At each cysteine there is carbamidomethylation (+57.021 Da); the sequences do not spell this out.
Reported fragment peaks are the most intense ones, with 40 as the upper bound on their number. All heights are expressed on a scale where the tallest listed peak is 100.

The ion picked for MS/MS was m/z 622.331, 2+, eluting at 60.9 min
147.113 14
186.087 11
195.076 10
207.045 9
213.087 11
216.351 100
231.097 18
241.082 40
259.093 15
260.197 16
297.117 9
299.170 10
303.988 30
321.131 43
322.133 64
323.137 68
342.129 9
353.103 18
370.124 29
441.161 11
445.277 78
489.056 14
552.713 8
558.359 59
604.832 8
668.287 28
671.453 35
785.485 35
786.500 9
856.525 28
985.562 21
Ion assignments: y1 = 147.113 | y2 = 260.197 | y4 = 445.277 | y5 = 558.359 | y6 = 671.453 | y7 = 785.485 | y8 = 856.525 | y9 = 985.562 | b2 = 259.093 | b2-H2O = 241.082 | b3-H2O = 370.124 | b4-H2O = 441.161 | b6-H2O = 668.287 | a2 = 231.097 | int(AN) = 186.087 | int(ANL) = 299.170
Ranking:
1) EEEANLLGQIK - 0.99
Modifications: none
Monoisotopic mass: 1242.6456 Da
Explained intensity: 52%
Bonds covered: 8 of 10
Protein match: Sodium/potassium-transporting ATPase subunit beta (atp1b1a, Q6NYH5)
Position in protein: 221-231
Species: Danio rerio
Residues whose order the peaks leave open: G8-Q9

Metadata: Source organism: Danio rerio. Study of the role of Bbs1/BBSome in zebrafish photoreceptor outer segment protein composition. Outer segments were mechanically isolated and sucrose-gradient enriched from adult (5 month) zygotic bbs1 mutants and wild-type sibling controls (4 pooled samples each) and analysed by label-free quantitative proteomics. Experimental condition: material: photoreceptor outer segments (retina); genotype: bbs1 knockout; time: adult, 5 months; extract: sucrose gradient enriched outer segments. The digest was prepared with trypsin. Which instrument and fragmentation? Q Exactive HF and HCD.